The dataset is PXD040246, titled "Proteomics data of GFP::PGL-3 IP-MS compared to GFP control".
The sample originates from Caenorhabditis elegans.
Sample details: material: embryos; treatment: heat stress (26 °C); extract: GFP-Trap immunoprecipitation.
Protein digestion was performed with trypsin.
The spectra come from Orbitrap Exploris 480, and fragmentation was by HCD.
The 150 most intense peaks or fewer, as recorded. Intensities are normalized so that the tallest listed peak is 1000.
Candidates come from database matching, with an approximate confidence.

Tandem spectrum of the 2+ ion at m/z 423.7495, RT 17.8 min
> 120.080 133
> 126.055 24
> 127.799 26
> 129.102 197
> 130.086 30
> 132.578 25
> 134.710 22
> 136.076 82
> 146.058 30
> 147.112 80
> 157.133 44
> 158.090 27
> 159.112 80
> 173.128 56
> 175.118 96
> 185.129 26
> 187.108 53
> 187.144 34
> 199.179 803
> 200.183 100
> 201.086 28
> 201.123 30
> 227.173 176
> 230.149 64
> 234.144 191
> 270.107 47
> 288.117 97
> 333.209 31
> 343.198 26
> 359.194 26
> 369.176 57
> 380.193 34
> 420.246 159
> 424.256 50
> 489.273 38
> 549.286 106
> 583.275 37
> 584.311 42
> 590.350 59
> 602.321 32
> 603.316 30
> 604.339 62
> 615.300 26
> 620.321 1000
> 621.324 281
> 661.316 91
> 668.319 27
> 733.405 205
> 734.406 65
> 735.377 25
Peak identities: 147.112 y1, 234.144 y2, 333.209 y3, 420.246 y4, 549.286 y5, 620.321 y6, 733.405 y7, 227.173 b2, 129.102 y1-H2O, 130.086 y1-NH3, 199.179 a2, 157.133 internal IA-CO, 159.112 internal SV-CO, 185.129 internal IA, 187.108 internal SV, 201.086 internal AE, 270.107 internal AES-H2O, 288.117 internal AES, 200.183 a2 isotope, 621.324 y6 isotope, 734.406 y7 isotope
Possible identities:
#1 LIAESVSK | confident, 99%
Chemical formula: C37H67N9O13 | Calculated mass: 845.4858 Da | Error: -1.6 ppm | Intensity explained: 74% | Bonds covered: 7 of 7 | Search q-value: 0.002 | Species: Caenorhabditis elegans | Measured neutral mass: 845.484 Da | Stretches of unproven order: none